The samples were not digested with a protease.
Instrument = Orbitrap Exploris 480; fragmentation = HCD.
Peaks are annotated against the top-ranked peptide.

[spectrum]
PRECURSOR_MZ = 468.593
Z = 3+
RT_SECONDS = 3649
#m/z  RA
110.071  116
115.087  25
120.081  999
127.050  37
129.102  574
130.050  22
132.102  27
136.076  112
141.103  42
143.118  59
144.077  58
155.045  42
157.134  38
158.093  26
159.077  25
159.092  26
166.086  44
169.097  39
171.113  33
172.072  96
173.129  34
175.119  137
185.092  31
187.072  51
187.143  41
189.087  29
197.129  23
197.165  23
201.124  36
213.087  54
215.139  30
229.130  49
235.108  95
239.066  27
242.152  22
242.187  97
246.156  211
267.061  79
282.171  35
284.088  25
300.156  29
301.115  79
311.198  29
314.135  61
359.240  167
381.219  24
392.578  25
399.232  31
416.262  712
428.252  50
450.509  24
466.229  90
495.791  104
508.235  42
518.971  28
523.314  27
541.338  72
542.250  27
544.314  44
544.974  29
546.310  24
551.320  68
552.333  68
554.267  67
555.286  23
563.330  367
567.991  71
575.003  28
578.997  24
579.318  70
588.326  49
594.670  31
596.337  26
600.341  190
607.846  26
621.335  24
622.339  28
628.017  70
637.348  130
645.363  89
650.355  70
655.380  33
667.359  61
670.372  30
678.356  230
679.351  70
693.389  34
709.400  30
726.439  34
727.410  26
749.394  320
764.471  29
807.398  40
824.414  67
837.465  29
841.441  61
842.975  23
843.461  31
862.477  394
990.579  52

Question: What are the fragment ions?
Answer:
ion	m/z
F immonium	120.081
internal-GL-CO	143.118
a2	144.077
b2-NH3	155.045
y1-NH3	158.093
internal-GE-CO	159.077
internal-GL	171.113
b2	172.072
y1	175.119
internal-GE	187.072
y2-NH3	229.130
internal-GLA	242.152
internal-LK	242.187
y2	246.156
y5++	282.171
b3-NH3	284.088
internal-GEL	300.156
b3	301.115
y3	359.240
y4-NH3	399.232
y4	416.262
internal-GELK	428.252
y9++	495.791
y10++	552.333
y5	563.330
y11-H2O++	607.846
y12++	645.363
b6	655.380
y6	678.356
y7	749.394
b8-NH3	824.414
b8	841.441
y8	862.477
y9	990.579

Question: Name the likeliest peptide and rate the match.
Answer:
- NGELKLADFGLAR (high)

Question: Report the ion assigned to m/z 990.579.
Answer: The peak at m/z 990.579 is y9: the last 9 residues (KLADFGLAR), charge 1+.

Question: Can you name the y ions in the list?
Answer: y1, y2, y3, y4, y5, y6, y7, y8, y9, y10 and y12.

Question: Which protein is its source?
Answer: Cyclin-dependent kinase 5 (CDK5, Q00535, Homo sapiens), residues 137 to 149.